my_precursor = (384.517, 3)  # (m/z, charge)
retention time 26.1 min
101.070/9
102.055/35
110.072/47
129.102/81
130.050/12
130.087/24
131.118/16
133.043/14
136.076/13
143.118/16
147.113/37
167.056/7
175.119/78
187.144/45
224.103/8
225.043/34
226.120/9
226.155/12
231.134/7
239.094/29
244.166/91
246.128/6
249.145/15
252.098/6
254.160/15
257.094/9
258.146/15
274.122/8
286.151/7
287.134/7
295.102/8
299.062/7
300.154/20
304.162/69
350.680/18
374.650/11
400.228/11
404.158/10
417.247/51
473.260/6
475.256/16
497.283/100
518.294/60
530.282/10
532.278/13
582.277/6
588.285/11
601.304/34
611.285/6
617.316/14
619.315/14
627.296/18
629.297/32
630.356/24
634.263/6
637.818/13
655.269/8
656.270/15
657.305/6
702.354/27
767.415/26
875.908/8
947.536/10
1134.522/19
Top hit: C[Carbamidomethyl]KDTETLER (prob. 98%)
Molecular formula: C45H78N14O19S
Monoisotopic mass: 1150.5288 Da
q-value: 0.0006
Taxon: Drosophila melanogaster
Measured neutral mass: 1150.529 Da
Stretches of unproven order: C1-D3, T4-E5
Labelled peaks: y1 175.119 | y2 304.162 | y4 518.294 | y3 417.247 | E immonium 102.055 | a1 133.043 | b3 404.158 | y2-18 286.151 | y2-17 287.134

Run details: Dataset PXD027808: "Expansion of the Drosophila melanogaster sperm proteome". The sample was obtained from Drosophila melanogaster. Sample conditions: strain: w1118; material: sperm from seminal vesicles; time: 7 days old; medium: cornmeal medium. Proteolysis was carried out with trypsin. Data were collected on Q Exactive.